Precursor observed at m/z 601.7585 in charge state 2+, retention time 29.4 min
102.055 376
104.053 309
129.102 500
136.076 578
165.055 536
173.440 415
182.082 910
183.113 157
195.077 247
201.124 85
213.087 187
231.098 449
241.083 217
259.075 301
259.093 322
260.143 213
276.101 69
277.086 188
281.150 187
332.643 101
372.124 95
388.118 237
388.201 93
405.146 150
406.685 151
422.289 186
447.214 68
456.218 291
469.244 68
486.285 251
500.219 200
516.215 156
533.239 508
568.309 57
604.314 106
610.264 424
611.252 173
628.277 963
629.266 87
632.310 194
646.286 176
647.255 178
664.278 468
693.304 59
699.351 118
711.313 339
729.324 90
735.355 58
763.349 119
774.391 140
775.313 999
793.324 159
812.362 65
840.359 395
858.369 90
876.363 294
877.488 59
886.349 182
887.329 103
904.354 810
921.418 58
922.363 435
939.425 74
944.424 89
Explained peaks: 102.055 = a(1); 104.053 = immonium M; 136.076 = immonium Y; 182.082 = y(1); 231.098 = a(2); 241.083 = b(2)-H2O; 259.075 = M[Oxidation]E-H2O internal; 259.093 = b(2); 260.143 = MK internal; 276.101 = QM[Oxidation] internal; 277.086 = M[Oxidation]E internal; 281.150 = y(2); 372.124 = b(3)-H2O; 388.201 = MKQ internal; 405.146 = QM[Oxidation]E internal; 500.219 = b(4)-H2O; 533.239 = KQM[Oxidation]E internal; 628.277 = b(5)-H2O; 629.266 = b(5)-NH3; 646.286 = b(5); 729.324 = b(6)-CH4SO; 775.313 = b(6)-H2O; 793.324 = b(6); 858.369 = b(7)-CH4SO; 904.354 = b(7)-H2O; 922.363 = b(7); 944.424 = y(7)
First choice: EEMKQM[Oxidation]EVY
Confidence: 0.98
PTMs: oxidation on M6 | Molecular formula: C50H79N11O19S2 | Calculated mass: 1201.4995 Da | Precursor mass error: +2.4 ppm | Bond coverage: 5 of 8 | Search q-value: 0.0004 | Source protein: ELKS/Rab6-interacting/CAST family member 1 (ERC1, Q8IUD2) | Location: 421-429 | Species: Homo sapiens | Order taken from the database: M3-Q5

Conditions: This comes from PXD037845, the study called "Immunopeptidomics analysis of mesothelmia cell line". The analysed material came from Homo sapiens. These are peptides measured without any protease digest. Measured on Orbitrap Fusion.